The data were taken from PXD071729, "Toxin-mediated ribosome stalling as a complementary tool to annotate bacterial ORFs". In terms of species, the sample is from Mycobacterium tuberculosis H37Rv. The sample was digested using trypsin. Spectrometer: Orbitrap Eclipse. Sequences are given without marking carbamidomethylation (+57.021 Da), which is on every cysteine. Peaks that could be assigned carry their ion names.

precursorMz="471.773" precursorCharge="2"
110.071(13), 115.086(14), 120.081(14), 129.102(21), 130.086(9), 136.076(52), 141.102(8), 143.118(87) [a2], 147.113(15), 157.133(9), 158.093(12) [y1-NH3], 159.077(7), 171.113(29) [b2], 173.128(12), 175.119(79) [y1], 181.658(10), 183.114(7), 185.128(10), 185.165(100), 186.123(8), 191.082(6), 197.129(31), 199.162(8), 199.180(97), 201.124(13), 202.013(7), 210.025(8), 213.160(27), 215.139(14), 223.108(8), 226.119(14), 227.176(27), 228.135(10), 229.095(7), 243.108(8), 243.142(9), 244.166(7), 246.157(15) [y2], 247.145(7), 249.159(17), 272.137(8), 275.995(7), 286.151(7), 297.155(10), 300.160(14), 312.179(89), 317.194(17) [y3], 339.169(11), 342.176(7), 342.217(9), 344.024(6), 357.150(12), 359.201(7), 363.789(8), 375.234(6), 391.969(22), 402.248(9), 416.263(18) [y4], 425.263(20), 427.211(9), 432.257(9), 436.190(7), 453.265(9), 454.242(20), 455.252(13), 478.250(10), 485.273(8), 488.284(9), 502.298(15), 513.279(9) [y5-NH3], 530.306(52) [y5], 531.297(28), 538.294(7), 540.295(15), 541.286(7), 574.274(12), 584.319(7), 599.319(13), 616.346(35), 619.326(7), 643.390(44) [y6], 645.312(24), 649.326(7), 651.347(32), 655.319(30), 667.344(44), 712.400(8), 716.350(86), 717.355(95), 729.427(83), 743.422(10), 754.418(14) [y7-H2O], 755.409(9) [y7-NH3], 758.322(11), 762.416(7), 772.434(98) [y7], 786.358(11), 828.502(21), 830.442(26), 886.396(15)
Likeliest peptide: AVELNVAAR, 0.99
Modified residues: none
Elemental formula: C40H71N13O13
Monoisotopic mass: 941.5294 Da
Matched intensity: 23%
Bonds covered: 7 of 8
Protein match: Anti-sigma-F factor RsbW (rsbW, P9WGX7)
Location: 40-48
Protein's organism: Mycobacterium tuberculosis
Precursor neutral mass: 941.531 Da
Apparently also in the isolation window: IVINNQLK (2+, m/z 471.29): y1 147.113, b2 213.160, y4 502.298, y5 616.346, y6 729.427, y7 828.502